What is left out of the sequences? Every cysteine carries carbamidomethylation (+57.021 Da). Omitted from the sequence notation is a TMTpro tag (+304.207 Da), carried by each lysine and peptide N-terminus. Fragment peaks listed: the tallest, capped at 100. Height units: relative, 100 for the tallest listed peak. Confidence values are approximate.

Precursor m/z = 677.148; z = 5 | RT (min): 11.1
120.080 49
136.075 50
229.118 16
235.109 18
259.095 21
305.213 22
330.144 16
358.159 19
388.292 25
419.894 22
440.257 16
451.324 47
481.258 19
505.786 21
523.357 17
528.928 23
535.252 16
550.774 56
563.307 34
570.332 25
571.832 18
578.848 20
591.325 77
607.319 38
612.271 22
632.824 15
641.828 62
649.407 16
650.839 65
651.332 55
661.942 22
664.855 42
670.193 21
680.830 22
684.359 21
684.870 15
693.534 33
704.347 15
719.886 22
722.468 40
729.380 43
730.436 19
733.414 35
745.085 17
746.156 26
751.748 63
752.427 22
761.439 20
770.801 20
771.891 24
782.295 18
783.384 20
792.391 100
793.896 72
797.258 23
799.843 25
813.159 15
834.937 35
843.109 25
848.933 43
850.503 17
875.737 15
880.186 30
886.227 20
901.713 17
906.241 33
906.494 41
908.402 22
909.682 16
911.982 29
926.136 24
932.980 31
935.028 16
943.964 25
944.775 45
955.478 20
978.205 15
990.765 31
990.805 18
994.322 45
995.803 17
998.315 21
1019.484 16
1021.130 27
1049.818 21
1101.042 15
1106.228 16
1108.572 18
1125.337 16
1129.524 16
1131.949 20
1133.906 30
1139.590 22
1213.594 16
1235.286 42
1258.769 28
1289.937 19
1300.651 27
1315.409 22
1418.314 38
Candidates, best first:
1. QLCAEHGISPEGIVEEFATEGTDRK - fairly confident, 90%
Modified residues: only the fixed ones; Formula: C133[13C]14H235N35[15N]4O49S; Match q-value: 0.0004; Precursor neutral mass: 3380.704 Da
Peak assignments: {"imm. F": 120.080, "cleaved tag": 305.213, "int. VEE": 358.159, "y1": 451.324, "b7^2": 550.774, "y8^2": 591.325, "b8^2": 607.319, "b9-H2O^2": 641.828, "b9^2": 650.839, "y9^2": 664.855, "y10^2": 729.380, "b12-H2O^2": 783.384, "b12^2": 792.391, "y11^2": 793.896, "b13^2": 848.933, "b17^2": 1101.042, "b9": 1300.651}

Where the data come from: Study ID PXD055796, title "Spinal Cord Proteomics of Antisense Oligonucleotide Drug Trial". The sample derives from Homo sapiens. Conditions of this sample: run type: fraction series; material: spinal cord tissue; extract: high-pH reversed-phase peptide fraction; fraction: 62. Digestion was done with trypsin. These are HCD spectra acquired on Orbitrap Astral.